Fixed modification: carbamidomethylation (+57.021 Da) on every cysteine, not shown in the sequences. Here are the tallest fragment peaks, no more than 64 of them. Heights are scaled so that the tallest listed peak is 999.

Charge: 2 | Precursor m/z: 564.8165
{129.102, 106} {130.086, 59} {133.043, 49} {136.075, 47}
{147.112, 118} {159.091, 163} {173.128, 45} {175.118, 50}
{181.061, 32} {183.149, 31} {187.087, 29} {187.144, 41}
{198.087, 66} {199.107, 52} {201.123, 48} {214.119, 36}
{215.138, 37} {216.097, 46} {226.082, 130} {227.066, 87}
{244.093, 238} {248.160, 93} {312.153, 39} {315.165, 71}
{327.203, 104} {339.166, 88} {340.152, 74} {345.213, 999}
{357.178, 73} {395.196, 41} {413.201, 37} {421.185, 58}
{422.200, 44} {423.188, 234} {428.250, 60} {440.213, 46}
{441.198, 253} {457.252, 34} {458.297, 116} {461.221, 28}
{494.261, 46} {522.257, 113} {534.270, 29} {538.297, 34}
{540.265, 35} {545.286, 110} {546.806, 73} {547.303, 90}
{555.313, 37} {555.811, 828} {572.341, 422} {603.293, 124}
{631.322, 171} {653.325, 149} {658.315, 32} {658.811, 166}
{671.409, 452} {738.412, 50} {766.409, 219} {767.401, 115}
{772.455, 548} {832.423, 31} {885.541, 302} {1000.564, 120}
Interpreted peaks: y1 +K (147.112); y2 +T (248.160); y3 +P (345.213); y4 +I (458.297); y5 +N (572.341); y6 +V (671.409); y7 +T (772.455); y8 +L (885.541); y9 +D (1000.564); b2 +QD (244.093); b3 +L (357.178); y1-H2O (129.102); y1-NH3 (130.086); y3-H2O (327.203); y5-NH3 (555.313); b2-H2O (226.082); b2-NH3 (227.066); b3-H2O (339.166); b3-NH3 (340.152); b4-H2O (440.213); b4-NH3 (441.198); b5-NH3 (540.265); b6-H2O (653.325); b7-H2O (766.409); a2 (216.097); p-H2O 2+ (555.811); TV-CO internal (173.128); LT-CO internal (187.144); PT internal (199.107); TV internal (201.123); VN internal (214.119); LT internal (215.138); TVN internal (315.165); LTVN internal (428.250)
Call: QDLTVNIPTK
Match probability: 0.99
Modifications: none; Formula: C49H85N13O17; Calculated mass: 1127.6186 Da; Bonds covered: 9 of 9; Measured neutral mass: 1127.618 Da; Order not shown by the fragments: none

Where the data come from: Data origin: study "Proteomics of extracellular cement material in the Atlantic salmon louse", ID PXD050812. Taxonomy: Lepeophtheirus salmonis. The study characterises major vault protein paralogues in the salmon louse and their expression across tissues. A single gel band at about 100 kDa from cement of adult female lice was analysed by proteomics to identify the protein. The sample: material: cement (egg string material); time: adult female; extract: SDS-PAGE gel band at 100 kDa. Digestion of the proteins employed trypsin. Mass spectrometer Orbitrap Eclipse, fragmentation HCD.